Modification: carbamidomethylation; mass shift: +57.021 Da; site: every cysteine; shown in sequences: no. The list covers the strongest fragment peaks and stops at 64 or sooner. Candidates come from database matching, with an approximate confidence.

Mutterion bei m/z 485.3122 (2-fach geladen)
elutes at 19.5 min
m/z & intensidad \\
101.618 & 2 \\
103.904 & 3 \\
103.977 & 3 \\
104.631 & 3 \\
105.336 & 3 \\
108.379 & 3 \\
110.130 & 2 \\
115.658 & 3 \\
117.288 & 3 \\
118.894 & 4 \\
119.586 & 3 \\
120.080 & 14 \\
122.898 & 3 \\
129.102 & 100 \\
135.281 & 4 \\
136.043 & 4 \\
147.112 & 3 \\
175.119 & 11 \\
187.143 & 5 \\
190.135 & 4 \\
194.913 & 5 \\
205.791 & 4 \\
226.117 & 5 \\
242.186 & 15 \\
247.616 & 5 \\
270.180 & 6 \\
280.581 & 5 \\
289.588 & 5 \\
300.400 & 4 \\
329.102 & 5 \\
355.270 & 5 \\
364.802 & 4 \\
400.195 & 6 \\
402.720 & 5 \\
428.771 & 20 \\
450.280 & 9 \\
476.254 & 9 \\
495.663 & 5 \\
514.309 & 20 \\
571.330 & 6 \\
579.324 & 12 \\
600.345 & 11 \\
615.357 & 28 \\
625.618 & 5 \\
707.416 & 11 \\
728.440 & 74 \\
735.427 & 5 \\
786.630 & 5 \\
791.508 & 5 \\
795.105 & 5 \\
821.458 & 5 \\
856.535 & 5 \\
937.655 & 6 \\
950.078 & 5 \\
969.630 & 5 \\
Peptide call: IKITPNRK
Chance of being right: 0.99
Mods: none | Theoretical neutral mass: 968.6131 Da | Mass error: -3.4 ppm | Matched intensity: 53% | From protein: Vacuolar membrane protease (Fjoh_0871, A5FLL2) | Species: Flavobacterium johnsoniae | Residues the ladder does not order: P5-R7
Labelled peaks: 147.112 = y1; 514.309 = y4; 615.357 = y5; 728.440 = y6; 856.535 = y7; 428.771 = y7++; 242.186 = b2; 355.270 = b3; 129.102 = y1-H2O

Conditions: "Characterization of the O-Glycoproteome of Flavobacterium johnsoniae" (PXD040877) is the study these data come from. Source species: Flavobacterium johnsoniae UW101. The sample: strain: UW101; extract: SDS-PAGE gel bands, trypsin digest. The protease here was trypsin. Spectra from Orbitrap Fusion Lumos.